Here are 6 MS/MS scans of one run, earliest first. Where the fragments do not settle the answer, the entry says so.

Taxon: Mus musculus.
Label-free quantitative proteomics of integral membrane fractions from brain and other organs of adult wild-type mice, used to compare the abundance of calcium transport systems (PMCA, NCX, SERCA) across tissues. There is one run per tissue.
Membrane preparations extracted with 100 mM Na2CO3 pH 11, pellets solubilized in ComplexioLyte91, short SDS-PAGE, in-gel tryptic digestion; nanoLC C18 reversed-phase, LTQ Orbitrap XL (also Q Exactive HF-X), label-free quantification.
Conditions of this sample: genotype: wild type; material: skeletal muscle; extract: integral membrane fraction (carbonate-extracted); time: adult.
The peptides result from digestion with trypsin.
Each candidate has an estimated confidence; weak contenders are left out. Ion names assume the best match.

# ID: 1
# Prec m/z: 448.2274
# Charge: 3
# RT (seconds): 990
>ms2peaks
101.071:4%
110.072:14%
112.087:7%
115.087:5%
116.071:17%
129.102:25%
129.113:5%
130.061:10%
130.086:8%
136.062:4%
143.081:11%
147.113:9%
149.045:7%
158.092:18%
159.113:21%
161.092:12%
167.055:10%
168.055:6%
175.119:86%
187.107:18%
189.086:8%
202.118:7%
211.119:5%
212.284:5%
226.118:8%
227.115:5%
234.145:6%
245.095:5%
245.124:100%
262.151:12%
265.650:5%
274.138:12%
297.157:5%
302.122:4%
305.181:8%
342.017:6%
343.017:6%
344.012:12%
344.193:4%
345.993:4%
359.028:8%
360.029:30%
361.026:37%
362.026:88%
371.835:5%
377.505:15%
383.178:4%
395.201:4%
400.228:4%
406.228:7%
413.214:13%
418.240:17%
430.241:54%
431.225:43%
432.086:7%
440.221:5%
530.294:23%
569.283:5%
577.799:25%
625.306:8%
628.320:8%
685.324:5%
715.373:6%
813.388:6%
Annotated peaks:
- imm(Q), 101.07
- imm(R-NH3), 112.09
- y1-H2O, 129.10
- imm(R), 129.11
- y1-NH3, 130.09
- y1, 147.11
- a2, 161.09
- b2, 189.09
- y2, 234.15
- y5^2+, 265.65
- y3, 305.18
- y5, 530.29
- y11-NH3^2+, 569.28
- y11^2+, 577.80
- y12^2+, 628.32
- b7, 685.32
- y7, 715.37
- b8, 813.39
Candidate sequences:
1. STARPN(deam)GQPQASK (confidence 85%)
Molecular formula: C54H91N19O21
Taxon: Mus musculus
Order not fixed by the main ion series: A3-N6, P9-Q10

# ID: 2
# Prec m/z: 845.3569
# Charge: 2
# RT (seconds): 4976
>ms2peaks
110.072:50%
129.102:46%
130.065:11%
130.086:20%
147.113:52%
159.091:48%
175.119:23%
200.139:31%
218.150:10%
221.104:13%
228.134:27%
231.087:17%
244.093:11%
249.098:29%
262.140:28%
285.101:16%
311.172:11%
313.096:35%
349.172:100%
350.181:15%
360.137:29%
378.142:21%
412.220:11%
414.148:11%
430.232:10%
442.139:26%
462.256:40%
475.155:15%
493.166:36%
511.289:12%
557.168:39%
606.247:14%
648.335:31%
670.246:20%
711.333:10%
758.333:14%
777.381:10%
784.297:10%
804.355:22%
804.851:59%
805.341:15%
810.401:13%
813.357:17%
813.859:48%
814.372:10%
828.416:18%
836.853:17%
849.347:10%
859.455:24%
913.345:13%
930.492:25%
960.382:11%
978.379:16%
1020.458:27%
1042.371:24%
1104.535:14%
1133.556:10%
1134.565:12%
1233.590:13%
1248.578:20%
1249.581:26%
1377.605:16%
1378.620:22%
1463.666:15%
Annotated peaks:
- imm(H), 110.07
- y1-H2O, 129.10
- y1-NH3, 130.09
- y1, 147.11
- imm(W), 159.09
- internal-IN-CO, 200.14
- internal-IN, 228.13
- internal-NE, 244.09
- b2-CH4SO, 249.10
- y2, 262.14
- a2, 285.10
- b2, 313.10
- y3, 349.17
- b3-CH4SO, 378.14
- a3, 414.15
- b3, 442.14
- y4, 462.26
- b4-CH4SO, 493.17
- b4, 557.17
- b5-CH4SO, 606.25
- y5, 648.34
- b5, 670.25
- y6, 777.38
- b6, 784.30
- precursor-CH4SO^2+, 813.36
- precursor-NH3^2+, 836.85
- b7, 913.35
- b8-CH4SO, 978.38
- y8, 1020.46
- b8, 1042.37
- y9, 1133.56
- y9 isotope, 1134.57
- y10, 1248.58
- y10 isotope, 1249.58
- y11, 1377.61
Candidate sequences:
1. (fo)-M(ox)HEDINEEWISDK (confidence 80%)
2. (fo)-MH(ox)EDINEEWISDK (confidence 5%)
The site of the modification is ambiguous.
Taxon: Mus musculus

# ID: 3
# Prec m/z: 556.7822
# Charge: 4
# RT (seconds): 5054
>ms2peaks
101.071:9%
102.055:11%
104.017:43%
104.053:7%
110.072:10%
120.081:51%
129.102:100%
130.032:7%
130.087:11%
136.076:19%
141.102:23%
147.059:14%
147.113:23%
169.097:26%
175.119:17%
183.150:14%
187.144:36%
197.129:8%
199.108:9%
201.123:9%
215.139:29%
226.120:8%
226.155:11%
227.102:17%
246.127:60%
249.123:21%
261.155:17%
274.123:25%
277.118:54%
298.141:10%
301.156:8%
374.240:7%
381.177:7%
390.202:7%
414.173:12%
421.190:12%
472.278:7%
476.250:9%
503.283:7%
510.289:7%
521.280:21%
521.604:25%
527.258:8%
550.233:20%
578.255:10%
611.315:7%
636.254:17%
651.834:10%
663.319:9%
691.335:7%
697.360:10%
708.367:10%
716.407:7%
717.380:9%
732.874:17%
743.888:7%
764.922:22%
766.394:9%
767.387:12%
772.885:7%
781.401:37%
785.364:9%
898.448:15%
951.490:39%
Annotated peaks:
- imm(E), 102.06
- imm(H), 110.07
- imm(F), 120.08
- y1-H2O, 129.10
- y1-NH3, 130.09
- a1, 147.06
- y1, 147.11
- a2, 246.13
- y2, 261.16
- b2, 274.12
- internal-PAE, 298.14
- y3, 374.24
- internal-FEL, 390.20
- b3, 421.19
- y8^2+, 476.25
- y4, 503.28
- b4, 550.23
- internal-PHDVE, 578.26
- internal-PAENAK, 611.32
- b5, 663.32
- y12^2+, 697.36
- y6, 717.38
- y13^2+, 732.87
- y14-NH3^2+, 772.89
- y14^2+, 781.40
- y8, 951.49
Candidate sequences:
1. C(pam)VFELPAENAKPHDVEINK (confidence 75%)

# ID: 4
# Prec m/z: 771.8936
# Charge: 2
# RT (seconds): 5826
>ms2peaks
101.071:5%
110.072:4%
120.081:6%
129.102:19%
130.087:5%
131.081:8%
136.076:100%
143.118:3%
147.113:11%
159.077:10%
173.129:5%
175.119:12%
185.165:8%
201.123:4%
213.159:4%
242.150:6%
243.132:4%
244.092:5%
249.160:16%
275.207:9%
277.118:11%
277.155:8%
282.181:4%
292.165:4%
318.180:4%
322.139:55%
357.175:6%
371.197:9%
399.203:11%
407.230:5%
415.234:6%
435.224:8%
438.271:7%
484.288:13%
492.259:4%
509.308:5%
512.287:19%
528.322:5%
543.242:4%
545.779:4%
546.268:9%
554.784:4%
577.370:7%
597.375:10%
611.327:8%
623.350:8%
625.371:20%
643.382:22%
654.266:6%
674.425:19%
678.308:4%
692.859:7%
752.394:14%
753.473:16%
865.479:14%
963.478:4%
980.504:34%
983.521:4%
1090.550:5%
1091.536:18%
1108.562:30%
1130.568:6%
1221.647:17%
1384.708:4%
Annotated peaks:
- imm(Q), 101.07
- y1-H2O, 129.10
- y1-NH3, 130.09
- a2, 131.08
- imm(Y), 136.08
- y1, 147.11
- b2, 159.08
- internal-LQ, 242.15
- internal-IE, 243.13
- internal-QD, 244.09
- internal-YL-CO, 249.16
- y2, 275.21
- internal-YL, 277.16
- internal-YK, 292.17
- b3, 322.14
- internal-LQD, 357.18
- a4, 407.23
- b4, 435.22
- y3, 438.27
- y4, 509.31
- y9-H2O^2+, 545.78
- y9-NH3^2+, 546.27
- y9^2+, 554.78
- y10^2+, 611.33
- y5, 623.35
- b6, 678.31
- y11^2+, 692.86
- y6, 752.39
- y7, 865.48
- y8-NH3, 963.48
- y8, 980.50
- y9-H2O, 1090.55
- y9-NH3, 1091.54
- y9, 1108.56
- y10, 1221.65
- y11, 1384.71
Candidate sequences:
1. SAYLQDIENAYKK (confidence 99%)
Molecular formula: C69H107N17O23
Taxon: Mus musculus
Order not fixed by the main ion series: S1-A2

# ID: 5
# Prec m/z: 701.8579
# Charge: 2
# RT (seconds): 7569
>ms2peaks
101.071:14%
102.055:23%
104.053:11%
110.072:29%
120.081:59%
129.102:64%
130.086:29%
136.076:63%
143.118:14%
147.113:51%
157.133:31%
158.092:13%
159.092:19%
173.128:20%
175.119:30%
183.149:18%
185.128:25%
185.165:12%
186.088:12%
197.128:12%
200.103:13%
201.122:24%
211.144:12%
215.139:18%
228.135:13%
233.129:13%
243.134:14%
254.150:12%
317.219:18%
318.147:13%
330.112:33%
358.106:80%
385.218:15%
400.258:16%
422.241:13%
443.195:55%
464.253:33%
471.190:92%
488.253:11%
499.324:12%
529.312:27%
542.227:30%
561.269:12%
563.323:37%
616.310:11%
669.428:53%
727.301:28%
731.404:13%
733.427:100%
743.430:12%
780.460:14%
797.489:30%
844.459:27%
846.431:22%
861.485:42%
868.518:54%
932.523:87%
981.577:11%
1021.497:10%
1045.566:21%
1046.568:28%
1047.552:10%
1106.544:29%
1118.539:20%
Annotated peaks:
- imm(Q), 101.07
- imm(M), 104.05
- y1-H2O, 129.10
- y1-NH3, 130.09
- y1, 147.11
- y3, 317.22
- internal-VM(ox)A, 318.15
- a3, 330.11
- b3, 358.11
- y4-CH4SO, 400.26
- a4, 443.20
- y4, 464.25
- b4, 471.19
- y5-CH4SO, 499.32
- b5, 542.23
- y5, 563.32
- y7-CH4SO, 669.43
- b7, 727.30
- y7, 733.43
- y8-CH4SO, 797.49
- y8-NH3, 844.46
- y8, 861.49
- y9-CH4SO, 868.52
- y9, 932.52
Candidate sequences:
1. C(pyrocam)DVIAQGIVM(ox)AVK (confidence 70%)

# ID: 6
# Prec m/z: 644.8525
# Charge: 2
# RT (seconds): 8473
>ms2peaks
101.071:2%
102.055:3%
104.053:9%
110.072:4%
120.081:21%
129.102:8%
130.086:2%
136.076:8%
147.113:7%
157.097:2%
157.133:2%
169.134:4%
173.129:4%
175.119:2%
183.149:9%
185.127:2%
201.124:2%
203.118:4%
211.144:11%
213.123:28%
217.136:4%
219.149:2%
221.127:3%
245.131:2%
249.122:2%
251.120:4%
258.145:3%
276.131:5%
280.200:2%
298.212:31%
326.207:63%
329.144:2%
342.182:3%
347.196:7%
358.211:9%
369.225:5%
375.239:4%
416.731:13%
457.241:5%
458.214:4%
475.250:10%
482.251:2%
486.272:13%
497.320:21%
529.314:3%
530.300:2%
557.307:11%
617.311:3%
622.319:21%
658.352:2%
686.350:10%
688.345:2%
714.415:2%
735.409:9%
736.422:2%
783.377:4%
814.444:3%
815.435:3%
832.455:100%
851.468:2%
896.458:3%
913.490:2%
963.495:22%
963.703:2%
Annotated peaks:
- imm(Q), 101.07
- imm(E), 102.06
- imm(M), 104.05
- imm(F), 120.08
- y1-H2O, 129.10
- y1-NH3, 130.09
- y1, 147.11
- internal-PL-CO, 183.15
- a2, 185.13
- internal-PL, 211.14
- b2, 213.12
- internal-LM-CO, 217.14
- internal-LM, 245.13
- y2-H2O, 258.15
- a3, 298.21
- b3, 326.21
- internal-QAE, 329.14
- internal-LMP, 342.18
- y3, 347.20
- internal-PLF, 358.21
- y7^2+, 416.73
- y4-H2O, 457.24
- y4, 475.25
- y8^2+, 482.25
- internal-PLFQ, 486.27
- internal-PLFQA, 557.31
- y5, 622.32
- internal-PLFQAE, 686.35
- y6, 735.41
- y7-NH3, 815.44
- y7, 832.46
- y8, 963.50
Candidate sequences:
1. (fo)-IALMPLFQAEK (confidence 90%)
Molecular formula: C60H97N13O16S
Taxon: Mus musculus
Order not fixed by the main ion series: I1-A2, A9-E10